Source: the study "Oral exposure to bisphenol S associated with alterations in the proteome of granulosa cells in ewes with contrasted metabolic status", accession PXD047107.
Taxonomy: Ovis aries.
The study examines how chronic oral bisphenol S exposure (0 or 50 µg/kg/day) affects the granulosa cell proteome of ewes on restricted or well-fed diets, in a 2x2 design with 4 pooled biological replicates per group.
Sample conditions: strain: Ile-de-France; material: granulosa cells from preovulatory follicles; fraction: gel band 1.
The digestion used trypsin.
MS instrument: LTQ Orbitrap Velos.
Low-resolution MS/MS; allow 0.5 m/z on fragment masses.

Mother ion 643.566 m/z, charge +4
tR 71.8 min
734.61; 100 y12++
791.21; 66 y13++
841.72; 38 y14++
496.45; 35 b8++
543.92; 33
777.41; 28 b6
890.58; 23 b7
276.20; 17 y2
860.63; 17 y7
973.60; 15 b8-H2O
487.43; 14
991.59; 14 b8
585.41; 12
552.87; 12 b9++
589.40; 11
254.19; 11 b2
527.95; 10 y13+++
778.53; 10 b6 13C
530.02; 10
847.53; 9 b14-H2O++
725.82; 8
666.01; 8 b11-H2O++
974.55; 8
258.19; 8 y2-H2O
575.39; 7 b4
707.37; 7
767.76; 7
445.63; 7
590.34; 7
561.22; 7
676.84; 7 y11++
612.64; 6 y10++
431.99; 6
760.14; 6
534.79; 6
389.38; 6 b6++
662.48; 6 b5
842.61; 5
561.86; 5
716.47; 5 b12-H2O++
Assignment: RPC(pam)FSDLTLDETYVPKPFDEK
Match probability: 70%
Other candidates: anything else [30%]
Measured neutral mass: 2570.235 Da